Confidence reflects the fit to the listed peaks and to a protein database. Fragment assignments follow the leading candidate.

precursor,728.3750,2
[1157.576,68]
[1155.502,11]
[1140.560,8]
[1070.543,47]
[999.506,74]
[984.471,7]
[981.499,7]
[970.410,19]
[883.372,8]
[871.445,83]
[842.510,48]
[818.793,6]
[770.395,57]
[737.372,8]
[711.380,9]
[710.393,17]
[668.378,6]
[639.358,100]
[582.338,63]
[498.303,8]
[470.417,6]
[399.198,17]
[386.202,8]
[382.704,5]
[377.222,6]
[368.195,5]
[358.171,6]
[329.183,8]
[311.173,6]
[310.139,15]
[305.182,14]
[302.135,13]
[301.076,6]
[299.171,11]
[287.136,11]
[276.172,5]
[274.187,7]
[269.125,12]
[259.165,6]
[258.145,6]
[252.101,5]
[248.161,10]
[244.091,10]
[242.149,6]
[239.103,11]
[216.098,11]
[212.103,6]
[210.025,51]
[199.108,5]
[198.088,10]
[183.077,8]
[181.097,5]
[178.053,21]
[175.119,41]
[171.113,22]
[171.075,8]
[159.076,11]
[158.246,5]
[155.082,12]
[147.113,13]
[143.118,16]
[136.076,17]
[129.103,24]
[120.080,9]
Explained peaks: 143.12 a2, 155.08 GP internal, 159.08 SA internal, 171.11 b2, 175.12 y1, 198.09 QS-H2O internal, 212.10 PN internal, 216.10 QS internal, 269.13 AQS-H2O internal, 274.19 y2, 287.14 AQS internal, 299.17 b3, 311.17 PNV internal, 358.17 AQSA internal, 368.20 b4-H2O, 386.20 b4, 582.34 y5, 639.36 y6, 770.40 y7, 871.45 y8, 981.50 y9-H2O, 999.51 y9, 1070.54 y10, 1157.58 y11
Leading candidate: VAQSAQTMGPPNVR
Confidence: 99%
Alternatives: none
Chemical formula: C60H102N20O20S | Backbone bonds with an ion: 10 of 13 | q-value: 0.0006 | From protein: Uncharacterized protein (MELA_02082, A0A564ZLG0) | Protein positions: 477-490 | Observed mass: 1454.735 Da | Stretches of unproven order: V1-A2, P10-N12

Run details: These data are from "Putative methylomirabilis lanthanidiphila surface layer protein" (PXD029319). The sample analysed here came from Candidatus Methylomirabilis lanthanidiphila. Experimental condition: material: enriched S-layer patches from bioreactor enrichment culture; medium: nitrite mineral medium with methane; extract: S-layer enrichment (SDS boiling, ultracentrifugation). Enzyme: trypsin. Recorded on Q Exactive.